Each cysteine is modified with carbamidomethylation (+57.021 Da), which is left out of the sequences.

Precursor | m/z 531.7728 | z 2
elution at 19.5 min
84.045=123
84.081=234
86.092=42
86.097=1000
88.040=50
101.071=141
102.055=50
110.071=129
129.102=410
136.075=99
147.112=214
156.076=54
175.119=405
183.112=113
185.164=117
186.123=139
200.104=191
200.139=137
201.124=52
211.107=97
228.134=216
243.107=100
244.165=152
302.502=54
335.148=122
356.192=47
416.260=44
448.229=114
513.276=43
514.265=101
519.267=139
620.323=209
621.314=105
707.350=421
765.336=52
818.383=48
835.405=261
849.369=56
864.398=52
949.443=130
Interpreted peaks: {"175.12": "y1", "335.15": "y2", "448.23": "y3", "519.27": "y4", "620.32": "y5", "707.35": "y6", "835.41": "y7", "949.44": "y8", "228.13": "b2", "356.19": "b3", "818.38": "y7-NH3", "211.11": "b2-NH3", "200.14": "a2", "243.11": "internal NQ", "84.05": "Q-NH3 immonium", "86.10": "L/I immonium", "101.07": "Q immonium"}
Proposed peptide: INQSTAICR
Probability correct: 99%
Modified residues: only the fixed ones
Elemental formula: C42H75N15O15S
Calculated mass: 1061.5288 Da
Mass error: +2.1 ppm
Matched intensity: 59%
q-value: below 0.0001
Protein: glutathione transferase (A0A7M6UDH8)
Protein's organism: Nasonia vitripennis
Measured neutral mass: 1061.531 Da

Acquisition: The sample under study is from Nasonia vitripennis. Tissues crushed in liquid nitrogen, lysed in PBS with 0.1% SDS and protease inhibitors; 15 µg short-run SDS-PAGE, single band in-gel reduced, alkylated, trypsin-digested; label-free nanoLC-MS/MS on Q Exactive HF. Enzyme used for proteolysis: trypsin. Spectrometer: Q Exactive HF.